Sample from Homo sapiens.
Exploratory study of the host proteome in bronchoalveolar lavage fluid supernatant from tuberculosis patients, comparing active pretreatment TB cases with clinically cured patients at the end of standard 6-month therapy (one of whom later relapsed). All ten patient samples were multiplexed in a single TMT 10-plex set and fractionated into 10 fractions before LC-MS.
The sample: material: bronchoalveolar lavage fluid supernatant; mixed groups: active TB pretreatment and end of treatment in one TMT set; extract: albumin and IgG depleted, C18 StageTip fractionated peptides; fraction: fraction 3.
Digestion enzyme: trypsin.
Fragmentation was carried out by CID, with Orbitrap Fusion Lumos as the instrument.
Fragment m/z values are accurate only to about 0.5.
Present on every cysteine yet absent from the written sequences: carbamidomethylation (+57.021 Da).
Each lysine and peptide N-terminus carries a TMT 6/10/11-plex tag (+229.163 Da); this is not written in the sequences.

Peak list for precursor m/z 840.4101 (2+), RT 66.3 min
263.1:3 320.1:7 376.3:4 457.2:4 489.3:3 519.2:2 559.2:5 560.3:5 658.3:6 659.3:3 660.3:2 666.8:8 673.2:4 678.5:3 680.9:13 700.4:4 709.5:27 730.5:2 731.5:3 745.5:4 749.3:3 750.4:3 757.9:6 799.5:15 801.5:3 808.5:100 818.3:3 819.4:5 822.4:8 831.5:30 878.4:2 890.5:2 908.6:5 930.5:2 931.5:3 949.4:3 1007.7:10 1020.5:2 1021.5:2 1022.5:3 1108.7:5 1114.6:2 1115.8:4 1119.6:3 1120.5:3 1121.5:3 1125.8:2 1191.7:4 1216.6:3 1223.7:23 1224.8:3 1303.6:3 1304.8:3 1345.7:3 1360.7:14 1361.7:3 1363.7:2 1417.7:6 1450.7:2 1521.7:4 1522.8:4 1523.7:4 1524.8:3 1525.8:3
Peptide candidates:
1) SLEVSYVTDHGPM(+15.99)	99%
Mods: oxidation on M13
Molecular formula: C70[13C]4H115N16[15N]O25S
Monoisotopic mass: 1678.8075 Da
Precursor error: -1.1 ppm
Matched intensity: 41%
Backbone bonds with an ion: 10 of 12
Assignments: 263.1 = y2; 320.1 = y3; 457.2 = y4; 1022.5 = y9; 1121.5 = y10; 1363.7 = y12; 559.2 = b3; 745.5 = b5; 908.6 = b6; 1007.7 = b7; 1108.7 = b8; 1223.7 = b9; 1360.7 = b10; 680.9 = b10++; 1417.7 = b11; 709.5 = b11++; 1345.7 = y12-H2O; 890.5 = b6-H2O; 831.5 = precursor-H2O++; 1224.8 = b9 isotope; 1361.7 = b10 isotope